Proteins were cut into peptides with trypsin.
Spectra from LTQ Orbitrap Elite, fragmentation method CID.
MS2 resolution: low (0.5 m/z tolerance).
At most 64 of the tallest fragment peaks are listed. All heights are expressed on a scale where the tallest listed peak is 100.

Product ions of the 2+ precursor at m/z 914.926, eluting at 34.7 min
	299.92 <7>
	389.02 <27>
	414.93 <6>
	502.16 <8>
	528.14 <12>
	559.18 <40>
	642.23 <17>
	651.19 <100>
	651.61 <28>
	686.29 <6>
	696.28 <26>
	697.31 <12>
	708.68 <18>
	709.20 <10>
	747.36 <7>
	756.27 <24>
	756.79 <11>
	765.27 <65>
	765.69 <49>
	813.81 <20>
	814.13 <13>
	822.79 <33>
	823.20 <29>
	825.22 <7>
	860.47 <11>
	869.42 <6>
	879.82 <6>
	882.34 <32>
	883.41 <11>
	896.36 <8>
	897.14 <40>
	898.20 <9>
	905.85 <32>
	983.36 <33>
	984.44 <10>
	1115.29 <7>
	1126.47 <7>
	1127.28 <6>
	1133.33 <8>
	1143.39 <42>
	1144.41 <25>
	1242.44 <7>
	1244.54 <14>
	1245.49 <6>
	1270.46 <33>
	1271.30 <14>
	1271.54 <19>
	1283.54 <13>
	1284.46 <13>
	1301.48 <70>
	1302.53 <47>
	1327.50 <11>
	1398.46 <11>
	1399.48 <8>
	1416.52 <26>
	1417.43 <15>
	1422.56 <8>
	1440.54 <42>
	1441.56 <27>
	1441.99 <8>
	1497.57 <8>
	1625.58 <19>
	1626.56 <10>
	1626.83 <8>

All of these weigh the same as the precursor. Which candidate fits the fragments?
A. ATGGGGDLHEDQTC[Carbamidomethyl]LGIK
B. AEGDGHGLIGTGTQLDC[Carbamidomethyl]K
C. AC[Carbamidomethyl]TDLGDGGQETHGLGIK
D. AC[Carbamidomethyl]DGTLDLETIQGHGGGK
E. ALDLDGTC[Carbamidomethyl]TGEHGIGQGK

Selected: E, ALDLDGTC[Carbamidomethyl]TGEHGIGQGK.

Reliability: secure
Fragment matches: 651.19 -> y13²⁺, 1301.48 -> y13, 765.27 -> y15²⁺, 1302.53 -> y13 M+1, 1440.54 -> b14, 1143.39 -> y11, 559.18 -> y6, 983.36 -> y10, 822.79 -> y16²⁺, 1270.46 -> b12, 905.85 -> p-H2O²⁺, 882.34 -> y9, 1441.56 -> b14 M+1, 389.02 -> y4, 696.28 -> y7, 1416.52 -> y14, 1144.41 -> y11 M+1, 756.27 -> y15-H2O²⁺, 813.81 -> y16-H2O²⁺ or b16²⁺, 1625.58 -> b16, 708.68 -> y14²⁺, 642.23 -> y13-H2O²⁺, 1417.43 -> y14 M+1, 1271.30 -> b12 M+1, 1244.54 -> y12, 1284.46 -> y13-NH3, 1283.54 -> y13-H2O, 528.14 -> b5, 697.31 -> y7 M+1, 883.41 -> y9 M+1, 1327.50 -> b13, 1398.46 -> y14-H2O, 1626.56 -> b16 M+1, 984.44 -> y10 M+1, 1422.56 -> b14-H2O, 502.16 -> y5, 1133.33 -> b11, 1497.57 -> b15, 1242.44 -> a12, 1126.47 -> y11-NH3, 825.22 -> y8, 1115.29 -> b11-H2O, 299.92 -> b3, 686.29 -> b7, 1245.49 -> y12 M+1, 879.82 -> y17²⁺